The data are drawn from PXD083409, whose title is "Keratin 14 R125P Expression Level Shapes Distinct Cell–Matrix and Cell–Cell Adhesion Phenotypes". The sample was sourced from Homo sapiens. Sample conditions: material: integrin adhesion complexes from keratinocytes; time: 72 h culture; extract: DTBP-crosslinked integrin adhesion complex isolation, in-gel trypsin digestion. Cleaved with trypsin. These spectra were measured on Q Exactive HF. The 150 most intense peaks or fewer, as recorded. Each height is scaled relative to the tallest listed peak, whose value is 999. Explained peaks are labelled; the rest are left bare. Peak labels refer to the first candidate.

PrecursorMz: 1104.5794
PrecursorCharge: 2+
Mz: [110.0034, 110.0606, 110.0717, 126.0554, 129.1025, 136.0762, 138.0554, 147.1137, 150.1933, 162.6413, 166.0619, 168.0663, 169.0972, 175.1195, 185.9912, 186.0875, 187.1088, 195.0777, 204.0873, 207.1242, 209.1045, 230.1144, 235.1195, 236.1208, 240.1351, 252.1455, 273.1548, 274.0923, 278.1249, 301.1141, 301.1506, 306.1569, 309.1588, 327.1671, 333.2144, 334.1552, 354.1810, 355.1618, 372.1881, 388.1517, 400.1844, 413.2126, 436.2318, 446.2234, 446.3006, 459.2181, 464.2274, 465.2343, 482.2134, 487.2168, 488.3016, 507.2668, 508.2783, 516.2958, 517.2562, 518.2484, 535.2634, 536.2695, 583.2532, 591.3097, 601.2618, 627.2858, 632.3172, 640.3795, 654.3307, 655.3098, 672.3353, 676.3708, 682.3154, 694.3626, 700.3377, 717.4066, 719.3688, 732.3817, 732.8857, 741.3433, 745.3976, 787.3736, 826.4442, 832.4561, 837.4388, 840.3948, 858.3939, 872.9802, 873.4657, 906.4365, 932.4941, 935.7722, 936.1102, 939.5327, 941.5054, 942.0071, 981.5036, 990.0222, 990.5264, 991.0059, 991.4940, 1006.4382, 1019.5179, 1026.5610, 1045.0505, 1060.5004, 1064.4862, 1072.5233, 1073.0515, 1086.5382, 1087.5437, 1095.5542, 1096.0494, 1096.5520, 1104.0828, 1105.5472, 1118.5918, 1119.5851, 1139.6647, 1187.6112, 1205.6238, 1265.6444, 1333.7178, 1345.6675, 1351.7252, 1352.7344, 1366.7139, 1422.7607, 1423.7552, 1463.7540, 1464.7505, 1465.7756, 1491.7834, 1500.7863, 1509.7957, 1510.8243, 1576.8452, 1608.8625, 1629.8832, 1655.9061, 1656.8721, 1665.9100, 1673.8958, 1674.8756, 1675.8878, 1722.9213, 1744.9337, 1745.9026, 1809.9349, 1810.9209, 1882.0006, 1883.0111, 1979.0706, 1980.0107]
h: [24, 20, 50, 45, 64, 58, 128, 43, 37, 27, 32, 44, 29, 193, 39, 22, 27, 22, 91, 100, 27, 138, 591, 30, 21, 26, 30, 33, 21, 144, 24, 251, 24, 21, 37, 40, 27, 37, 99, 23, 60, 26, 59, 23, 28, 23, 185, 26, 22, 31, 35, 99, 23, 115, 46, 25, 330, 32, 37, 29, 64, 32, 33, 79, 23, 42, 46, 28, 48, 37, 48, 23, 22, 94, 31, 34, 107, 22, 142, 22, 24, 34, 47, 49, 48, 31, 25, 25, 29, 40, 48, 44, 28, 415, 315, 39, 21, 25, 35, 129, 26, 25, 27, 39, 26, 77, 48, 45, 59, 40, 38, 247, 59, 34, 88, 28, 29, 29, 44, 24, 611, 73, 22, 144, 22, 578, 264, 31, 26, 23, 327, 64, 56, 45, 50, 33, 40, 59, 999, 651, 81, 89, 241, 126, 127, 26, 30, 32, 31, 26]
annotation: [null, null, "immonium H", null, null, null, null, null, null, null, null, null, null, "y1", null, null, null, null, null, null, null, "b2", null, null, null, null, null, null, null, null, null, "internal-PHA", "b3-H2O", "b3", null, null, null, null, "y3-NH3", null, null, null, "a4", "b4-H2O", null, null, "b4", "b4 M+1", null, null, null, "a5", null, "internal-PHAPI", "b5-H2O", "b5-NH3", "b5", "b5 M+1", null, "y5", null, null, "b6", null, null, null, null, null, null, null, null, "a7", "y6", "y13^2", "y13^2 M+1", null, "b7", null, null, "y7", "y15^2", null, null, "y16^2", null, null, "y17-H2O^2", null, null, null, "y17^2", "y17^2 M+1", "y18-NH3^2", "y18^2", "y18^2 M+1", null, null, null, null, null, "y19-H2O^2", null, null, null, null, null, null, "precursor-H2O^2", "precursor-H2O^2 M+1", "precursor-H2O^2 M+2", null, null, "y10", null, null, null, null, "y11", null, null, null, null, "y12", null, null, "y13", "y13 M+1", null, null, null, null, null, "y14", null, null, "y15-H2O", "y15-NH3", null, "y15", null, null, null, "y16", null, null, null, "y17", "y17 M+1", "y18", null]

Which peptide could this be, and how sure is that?
TQPHAPIPTFGQTIQTTVDR 0.99

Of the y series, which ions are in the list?
y1, y5, y6, y7, y10, y11, y12, y13, y14, y15, y16, y17 and y18.

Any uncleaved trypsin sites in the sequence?
There are none.

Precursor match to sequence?
With a calculated m/z of 1104.5740, the error comes to +4.9 ppm.